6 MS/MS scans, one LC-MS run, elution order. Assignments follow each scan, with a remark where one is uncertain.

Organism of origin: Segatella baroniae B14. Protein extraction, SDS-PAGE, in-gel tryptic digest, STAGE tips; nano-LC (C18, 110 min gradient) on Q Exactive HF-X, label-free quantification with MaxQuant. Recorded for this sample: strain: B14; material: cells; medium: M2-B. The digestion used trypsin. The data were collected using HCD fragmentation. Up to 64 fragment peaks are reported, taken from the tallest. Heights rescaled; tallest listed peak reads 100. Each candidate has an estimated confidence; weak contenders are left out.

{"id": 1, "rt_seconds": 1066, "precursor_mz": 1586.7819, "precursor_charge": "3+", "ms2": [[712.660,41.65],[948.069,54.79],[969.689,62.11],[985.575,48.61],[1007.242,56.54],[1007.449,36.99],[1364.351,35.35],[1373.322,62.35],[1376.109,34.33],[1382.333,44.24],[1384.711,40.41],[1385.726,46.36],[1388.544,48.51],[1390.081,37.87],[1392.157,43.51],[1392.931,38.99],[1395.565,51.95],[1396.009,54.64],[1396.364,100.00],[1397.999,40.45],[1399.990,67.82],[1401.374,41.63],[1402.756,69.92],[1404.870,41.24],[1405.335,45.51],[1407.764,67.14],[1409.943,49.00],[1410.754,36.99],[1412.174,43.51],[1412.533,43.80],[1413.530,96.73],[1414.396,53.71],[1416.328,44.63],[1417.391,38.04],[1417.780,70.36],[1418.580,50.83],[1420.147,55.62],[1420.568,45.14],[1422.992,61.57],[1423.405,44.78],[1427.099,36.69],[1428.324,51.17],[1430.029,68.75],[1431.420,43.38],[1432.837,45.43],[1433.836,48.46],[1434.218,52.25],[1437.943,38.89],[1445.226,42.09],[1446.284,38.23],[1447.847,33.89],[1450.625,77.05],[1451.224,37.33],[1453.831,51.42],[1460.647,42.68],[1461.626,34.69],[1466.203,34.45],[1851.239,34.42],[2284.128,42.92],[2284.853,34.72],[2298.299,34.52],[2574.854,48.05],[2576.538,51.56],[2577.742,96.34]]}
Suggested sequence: none found

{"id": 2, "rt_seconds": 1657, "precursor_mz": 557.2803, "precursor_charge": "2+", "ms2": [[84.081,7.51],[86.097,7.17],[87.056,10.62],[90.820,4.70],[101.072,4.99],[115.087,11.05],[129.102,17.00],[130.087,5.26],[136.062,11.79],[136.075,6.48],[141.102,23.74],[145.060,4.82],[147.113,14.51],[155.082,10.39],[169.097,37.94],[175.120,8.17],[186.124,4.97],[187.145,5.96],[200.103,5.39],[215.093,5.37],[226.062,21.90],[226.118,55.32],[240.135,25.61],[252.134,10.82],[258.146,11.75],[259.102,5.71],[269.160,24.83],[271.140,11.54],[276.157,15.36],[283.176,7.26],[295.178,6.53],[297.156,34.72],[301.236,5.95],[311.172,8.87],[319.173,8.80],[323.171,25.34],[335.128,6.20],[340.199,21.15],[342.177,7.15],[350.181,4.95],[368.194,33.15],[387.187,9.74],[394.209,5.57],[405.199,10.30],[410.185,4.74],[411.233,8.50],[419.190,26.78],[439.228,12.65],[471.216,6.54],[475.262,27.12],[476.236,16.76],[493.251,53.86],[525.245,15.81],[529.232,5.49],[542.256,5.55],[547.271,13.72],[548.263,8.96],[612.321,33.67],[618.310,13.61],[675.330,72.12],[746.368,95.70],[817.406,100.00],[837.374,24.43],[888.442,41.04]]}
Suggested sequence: none found

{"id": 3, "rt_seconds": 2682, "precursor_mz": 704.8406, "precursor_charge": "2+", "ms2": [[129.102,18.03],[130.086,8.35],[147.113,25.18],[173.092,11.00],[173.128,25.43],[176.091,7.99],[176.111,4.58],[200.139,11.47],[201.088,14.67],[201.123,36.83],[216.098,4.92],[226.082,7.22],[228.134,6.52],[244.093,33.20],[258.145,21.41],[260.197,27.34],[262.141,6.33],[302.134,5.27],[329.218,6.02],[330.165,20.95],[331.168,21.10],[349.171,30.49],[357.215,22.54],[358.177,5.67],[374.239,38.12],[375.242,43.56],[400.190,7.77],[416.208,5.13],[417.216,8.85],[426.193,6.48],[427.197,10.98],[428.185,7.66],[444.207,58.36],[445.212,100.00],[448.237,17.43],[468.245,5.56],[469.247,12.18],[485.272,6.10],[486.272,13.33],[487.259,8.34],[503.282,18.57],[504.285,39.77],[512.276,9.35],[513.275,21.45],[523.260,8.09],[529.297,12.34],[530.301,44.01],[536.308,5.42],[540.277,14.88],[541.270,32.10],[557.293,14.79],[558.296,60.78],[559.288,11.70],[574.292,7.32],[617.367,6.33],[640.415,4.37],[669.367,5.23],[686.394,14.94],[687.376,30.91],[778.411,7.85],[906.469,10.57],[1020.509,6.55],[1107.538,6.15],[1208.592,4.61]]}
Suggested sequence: no reliable match

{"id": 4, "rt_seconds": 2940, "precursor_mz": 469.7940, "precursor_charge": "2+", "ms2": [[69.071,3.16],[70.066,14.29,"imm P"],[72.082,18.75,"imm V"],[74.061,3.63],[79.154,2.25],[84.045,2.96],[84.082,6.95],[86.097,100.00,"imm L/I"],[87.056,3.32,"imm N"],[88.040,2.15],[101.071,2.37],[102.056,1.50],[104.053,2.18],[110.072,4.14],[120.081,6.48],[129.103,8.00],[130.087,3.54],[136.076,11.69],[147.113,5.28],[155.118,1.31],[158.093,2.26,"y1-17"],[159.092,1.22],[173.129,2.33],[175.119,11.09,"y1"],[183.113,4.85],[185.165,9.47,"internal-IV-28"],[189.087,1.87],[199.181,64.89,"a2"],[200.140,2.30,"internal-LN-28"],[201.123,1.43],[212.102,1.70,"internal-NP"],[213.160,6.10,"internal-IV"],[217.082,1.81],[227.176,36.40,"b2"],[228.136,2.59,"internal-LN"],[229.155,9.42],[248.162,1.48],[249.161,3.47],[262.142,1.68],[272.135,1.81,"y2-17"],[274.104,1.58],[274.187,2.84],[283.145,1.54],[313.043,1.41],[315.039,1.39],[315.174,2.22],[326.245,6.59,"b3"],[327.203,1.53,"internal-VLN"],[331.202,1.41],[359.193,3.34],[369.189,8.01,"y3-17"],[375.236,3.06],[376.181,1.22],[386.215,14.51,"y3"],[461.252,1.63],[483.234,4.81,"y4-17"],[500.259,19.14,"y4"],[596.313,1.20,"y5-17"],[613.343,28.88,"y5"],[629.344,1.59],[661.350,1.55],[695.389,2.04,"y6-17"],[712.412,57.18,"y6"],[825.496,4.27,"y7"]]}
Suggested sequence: IIVLNPNR
Certainty: 0.98
Modifications: none
Bond coverage: 6 of 7
Order not fixed by the main ion series: P6-N7

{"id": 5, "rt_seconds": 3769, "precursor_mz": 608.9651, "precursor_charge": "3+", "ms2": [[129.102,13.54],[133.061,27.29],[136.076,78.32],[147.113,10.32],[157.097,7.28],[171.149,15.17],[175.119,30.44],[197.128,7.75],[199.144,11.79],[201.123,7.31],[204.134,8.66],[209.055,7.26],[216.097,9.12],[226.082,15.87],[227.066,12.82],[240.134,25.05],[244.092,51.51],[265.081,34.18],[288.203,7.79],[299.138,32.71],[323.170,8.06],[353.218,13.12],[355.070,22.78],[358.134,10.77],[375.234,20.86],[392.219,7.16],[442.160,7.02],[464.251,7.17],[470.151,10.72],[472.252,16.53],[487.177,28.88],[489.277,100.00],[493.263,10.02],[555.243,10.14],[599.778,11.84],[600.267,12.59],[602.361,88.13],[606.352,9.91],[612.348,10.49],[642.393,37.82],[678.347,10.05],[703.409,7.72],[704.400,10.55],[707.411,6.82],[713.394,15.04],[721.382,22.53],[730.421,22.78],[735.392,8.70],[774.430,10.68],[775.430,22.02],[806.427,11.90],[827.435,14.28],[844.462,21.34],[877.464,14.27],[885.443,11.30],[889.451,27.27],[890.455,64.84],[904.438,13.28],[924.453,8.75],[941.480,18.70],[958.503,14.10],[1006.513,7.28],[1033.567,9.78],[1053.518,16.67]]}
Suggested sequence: not identified

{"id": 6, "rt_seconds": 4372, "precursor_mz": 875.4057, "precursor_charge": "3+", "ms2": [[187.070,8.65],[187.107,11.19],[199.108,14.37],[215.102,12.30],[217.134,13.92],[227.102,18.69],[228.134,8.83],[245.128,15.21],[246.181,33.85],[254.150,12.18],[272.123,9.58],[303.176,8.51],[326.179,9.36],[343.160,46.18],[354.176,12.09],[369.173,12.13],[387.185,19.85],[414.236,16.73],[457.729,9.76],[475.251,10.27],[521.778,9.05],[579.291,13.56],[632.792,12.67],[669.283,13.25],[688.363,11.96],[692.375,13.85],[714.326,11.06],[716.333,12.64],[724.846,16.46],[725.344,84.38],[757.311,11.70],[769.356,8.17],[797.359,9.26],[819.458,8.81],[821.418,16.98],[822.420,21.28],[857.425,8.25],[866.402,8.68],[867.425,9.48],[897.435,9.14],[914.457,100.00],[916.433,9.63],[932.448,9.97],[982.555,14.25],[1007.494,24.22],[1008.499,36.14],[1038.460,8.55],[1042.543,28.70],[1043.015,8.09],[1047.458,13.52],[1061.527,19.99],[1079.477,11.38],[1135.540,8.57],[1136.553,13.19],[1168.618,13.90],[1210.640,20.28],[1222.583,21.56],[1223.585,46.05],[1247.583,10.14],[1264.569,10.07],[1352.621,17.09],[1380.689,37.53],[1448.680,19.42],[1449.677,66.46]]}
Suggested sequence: unknown
A peptide near this m/z would explain some peaks: EGIPESQWELFEGAR/2 at m/z 874.42, with b2 = 187.070 | y3 = 303.176 | y5 = 579.291 | y6 = 692.375 | y7 = 821.418 | y8 = 1007.494 | y10 = 1222.583 | y12 = 1448.680